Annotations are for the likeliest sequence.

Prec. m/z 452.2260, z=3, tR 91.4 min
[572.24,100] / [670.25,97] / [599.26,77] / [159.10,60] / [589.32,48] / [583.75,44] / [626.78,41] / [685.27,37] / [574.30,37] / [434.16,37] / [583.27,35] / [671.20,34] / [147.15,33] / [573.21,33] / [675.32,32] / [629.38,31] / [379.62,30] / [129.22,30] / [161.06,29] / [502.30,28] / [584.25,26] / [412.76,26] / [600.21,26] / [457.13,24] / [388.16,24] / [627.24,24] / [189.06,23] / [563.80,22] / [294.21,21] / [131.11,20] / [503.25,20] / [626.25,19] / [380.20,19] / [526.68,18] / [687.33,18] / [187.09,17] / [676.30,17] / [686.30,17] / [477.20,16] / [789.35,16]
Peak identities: y4 at 572.24, b6 at 670.25, b5 at 599.26, y5 at 685.27, b6 isotope at 671.20, y1 at 147.15, y4 isotope at 573.21, b5 isotope at 600.21, y3 at 457.13, y10++ at 627.24, y2 at 294.21, y5 isotope at 686.30
Sequence: TRPEDAIDYFK - near certain
Formula: C61H91N15O20; Precursor error: -0.2 ppm; Cleavages seen: 7 of 10; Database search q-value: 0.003; Observed mass: 1353.656 Da

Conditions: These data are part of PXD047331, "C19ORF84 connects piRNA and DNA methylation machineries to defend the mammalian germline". The sample comes from Mus musculus. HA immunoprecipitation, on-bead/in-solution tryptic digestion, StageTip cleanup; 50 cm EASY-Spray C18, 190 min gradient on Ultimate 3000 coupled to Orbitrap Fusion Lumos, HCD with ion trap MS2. Proteins were cut into peptides with trypsin. The peptide ions were fragmented by HCD; the mass spectrometer was Orbitrap Fusion Lumos. Low-resolution MS/MS; allow 0.5 m/z on fragment masses.